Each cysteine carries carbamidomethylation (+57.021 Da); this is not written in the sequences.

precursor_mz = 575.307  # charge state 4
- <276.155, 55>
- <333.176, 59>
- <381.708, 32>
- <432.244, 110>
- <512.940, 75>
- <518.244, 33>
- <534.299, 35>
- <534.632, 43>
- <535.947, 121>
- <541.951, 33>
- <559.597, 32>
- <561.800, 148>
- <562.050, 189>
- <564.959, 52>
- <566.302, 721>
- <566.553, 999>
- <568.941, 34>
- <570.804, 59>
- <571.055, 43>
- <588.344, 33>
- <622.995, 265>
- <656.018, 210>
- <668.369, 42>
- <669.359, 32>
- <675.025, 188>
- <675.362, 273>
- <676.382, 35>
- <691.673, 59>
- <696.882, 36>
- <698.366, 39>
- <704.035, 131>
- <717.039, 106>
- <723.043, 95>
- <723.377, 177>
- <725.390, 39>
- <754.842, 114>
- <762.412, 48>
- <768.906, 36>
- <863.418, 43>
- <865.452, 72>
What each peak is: 675.362 -> b20+++ isotope, 622.995 -> b18+++, 656.018 -> b19+++, 675.025 -> b20+++, 723.377 -> b22+++ isotope, 704.035 -> b21+++, 432.244 -> y5+, 723.043 -> b22+++, 512.940 -> b15+++, 333.176 -> y4+, 570.804 -> p-H2O++++, 276.155 -> y3+, 762.412 -> y8+, 571.055 -> p-NH3++++, 668.369 -> b12++, 725.390 -> b14++, 696.882 -> b13++, 768.906 -> b15++, 588.344 -> y6+, 541.951 -> b16+++, 381.708 -> y8++
Top hit: VARPICQRPVSAGGSSSRVGSGL 99%
PTMs: only the fixed ones; Elemental formula: C94H164N34O31S; Theoretical neutral mass: 2297.2022 Da; Bonds covered: 11 of 22; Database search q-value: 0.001; Protein match: Chitinase (CHLRE_10g458350v5, A0A2K3DBP7); Location: 4107-4129; Stretches of unproven order: V1-A12

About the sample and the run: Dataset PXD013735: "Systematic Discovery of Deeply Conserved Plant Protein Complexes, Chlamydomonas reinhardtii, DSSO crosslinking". The analysed material came from Chlamydomonas reinhardtii. Sample details: run type: fraction series; strain: UTEX 90; material: whole-cell native extract; treatment: DSSO crosslinking (0.5 mM, 1 hour); extract: size exclusion chromatography fraction of native extract; fraction: SEC fraction 6. The proteins underwent chymotrypsin digestion. Fragmentation was carried out by CID, with Orbitrap Fusion Lumos as the instrument.